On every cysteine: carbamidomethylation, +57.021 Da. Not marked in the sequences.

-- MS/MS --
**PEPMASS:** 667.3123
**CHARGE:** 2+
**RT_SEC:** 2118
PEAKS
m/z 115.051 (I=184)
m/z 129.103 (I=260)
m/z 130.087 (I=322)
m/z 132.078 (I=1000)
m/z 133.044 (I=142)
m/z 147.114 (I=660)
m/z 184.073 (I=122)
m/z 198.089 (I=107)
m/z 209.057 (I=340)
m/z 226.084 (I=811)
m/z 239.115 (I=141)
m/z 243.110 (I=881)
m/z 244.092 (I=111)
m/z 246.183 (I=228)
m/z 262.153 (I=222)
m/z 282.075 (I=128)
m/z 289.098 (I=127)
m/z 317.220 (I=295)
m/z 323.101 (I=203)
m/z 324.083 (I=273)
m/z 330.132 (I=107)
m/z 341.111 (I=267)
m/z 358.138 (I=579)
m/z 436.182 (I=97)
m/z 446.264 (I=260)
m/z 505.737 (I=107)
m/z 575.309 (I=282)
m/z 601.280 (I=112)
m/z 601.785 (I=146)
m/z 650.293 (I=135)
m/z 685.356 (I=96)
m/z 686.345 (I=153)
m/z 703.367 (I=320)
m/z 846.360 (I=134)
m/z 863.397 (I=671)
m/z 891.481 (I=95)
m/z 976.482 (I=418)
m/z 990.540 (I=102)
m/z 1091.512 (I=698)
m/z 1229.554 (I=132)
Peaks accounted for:
  243.110 b2
  226.084 b2-NH3
  1091.512 y9
  863.397 y7
  147.114 y1
  358.138 b3
  976.482 y8
  130.087 y1-NH3
  703.367 y6
  317.220 y3
  575.309 y5
  341.111 b3-NH3
  446.264 y4
  129.103 y1-H2O
  246.183 y2
  686.345 y6-NH3
  601.785 y10-H2O++ iso1
  133.044 imm. C(cam)
  289.098 int(CQ)
  601.280 y10-H2O++
  244.092 int(QD)
  330.132 int(Q[+0.9840]EA)
  685.356 y6-H2O
Candidate peptides: {"NQDLCQQ[+0.9840]EAVK": 0.98}
Modified residues: deamidation on Q7 | Formula: C53H88N16O22S | Calculated mass: 1332.5980 Da | Error: +9.0 ppm | Intensity explained: 69% | Bonds covered: 9 of 10 | Organism: Homo sapiens | Precursor neutral mass: 1332.610 Da | Residues whose order the peaks leave open: N1-Q2

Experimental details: Material from Homo sapiens was analysed. Sample conditions: method: Q Exactive, LC-MS/MS. Proteins were proteolysed with trypsin. How were the ions fragmented? By HCD.